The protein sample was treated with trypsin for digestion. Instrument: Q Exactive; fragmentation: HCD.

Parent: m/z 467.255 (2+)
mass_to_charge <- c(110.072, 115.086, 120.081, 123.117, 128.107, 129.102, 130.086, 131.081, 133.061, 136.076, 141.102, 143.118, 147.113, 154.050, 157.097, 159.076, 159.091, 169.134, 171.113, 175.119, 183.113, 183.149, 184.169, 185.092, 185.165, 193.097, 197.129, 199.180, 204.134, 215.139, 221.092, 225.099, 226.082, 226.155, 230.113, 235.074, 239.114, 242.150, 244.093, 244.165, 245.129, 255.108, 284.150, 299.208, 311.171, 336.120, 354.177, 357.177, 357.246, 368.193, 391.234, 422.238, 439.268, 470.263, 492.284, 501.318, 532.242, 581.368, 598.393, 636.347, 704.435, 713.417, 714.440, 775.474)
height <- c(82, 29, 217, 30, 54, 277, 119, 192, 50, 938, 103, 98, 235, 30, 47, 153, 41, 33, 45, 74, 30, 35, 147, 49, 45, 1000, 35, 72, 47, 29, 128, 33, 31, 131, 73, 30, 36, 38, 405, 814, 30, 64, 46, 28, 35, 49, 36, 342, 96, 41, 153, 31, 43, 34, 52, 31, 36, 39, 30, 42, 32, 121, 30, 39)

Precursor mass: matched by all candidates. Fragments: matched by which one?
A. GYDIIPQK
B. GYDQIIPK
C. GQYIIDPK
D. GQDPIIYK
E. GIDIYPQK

B
Matched b and y ion counts: 5 for A, 7 for B, 2 for C, 1 for D and 2 for E.

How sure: almost certain
Ions assigned: 147.113 y1; 244.165 y2; 357.246 y3; 598.393 y5; 713.417 y6; 221.092 b2; 336.120 b3; 129.102 y1-H2O; 130.086 y1-NH3; 226.155 y2-H2O; 581.368 y5-NH3; 193.097 a2; 242.150 int. QI; 244.093 int. DQ; 357.177 int. DQI; 470.263 int. DQII; 136.076 imm(Y)